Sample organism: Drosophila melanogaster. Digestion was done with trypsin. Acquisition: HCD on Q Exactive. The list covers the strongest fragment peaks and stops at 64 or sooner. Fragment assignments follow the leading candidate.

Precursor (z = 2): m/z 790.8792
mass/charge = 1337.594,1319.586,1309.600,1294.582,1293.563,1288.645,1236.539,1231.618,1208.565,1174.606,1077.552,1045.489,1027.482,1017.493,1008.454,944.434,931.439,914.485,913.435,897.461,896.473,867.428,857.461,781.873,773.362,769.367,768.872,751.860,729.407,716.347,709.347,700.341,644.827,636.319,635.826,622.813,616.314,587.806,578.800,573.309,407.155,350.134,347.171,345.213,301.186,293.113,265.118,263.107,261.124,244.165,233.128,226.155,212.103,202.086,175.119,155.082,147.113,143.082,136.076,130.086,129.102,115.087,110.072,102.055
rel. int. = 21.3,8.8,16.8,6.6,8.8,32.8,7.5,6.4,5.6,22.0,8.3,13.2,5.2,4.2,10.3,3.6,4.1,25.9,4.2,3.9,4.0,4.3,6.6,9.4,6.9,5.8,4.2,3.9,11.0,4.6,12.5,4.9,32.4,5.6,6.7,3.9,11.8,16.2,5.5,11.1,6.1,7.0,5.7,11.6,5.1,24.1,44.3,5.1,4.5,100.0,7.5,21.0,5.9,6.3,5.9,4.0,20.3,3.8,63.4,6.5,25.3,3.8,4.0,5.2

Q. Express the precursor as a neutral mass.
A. 1579.744 Da. Working: subtract the proton mass 1.00728 from the m/z, then multiply by 2.

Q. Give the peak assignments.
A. 102.055 immonium E, 129.102 y1-H2O, 130.086 y1-NH3, 136.076 immonium Y, 147.113 y1, 155.082 internal GP, 212.103 internal GGP, 226.155 y2-H2O, 233.128 internal PY-CO, 244.165 y2, 261.124 internal PY, 265.118 a2, 293.113 b2, 345.213 y3, 350.134 b3, 407.155 b4, 573.309 y5, 578.800 y10-H2O^2, 587.806 y10^2, 616.314 y11^2, 635.826 y12-H2O^2, 636.319 y12-NH3^2, 644.827 y12^2, 700.341 y13-H2O^2, 709.347 y13^2, 729.407 y6, 781.873 precursor-H2O^2, 857.461 y7, 896.473 y8-H2O, 897.461 y8-NH3, 914.485 y8, 1008.454 b9, 1077.552 y9, 1174.606 y10, 1231.618 y11, 1236.539 b11, 1288.645 y12, 1309.600 a12, 1319.586 b12-H2O, 1337.594 b12

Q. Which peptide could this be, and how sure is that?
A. YEGGPYGQRPMTPK
Match confidence: 99%

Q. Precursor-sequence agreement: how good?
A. The error is -0.9 ppm relative to the theoretical m/z of 790.8799.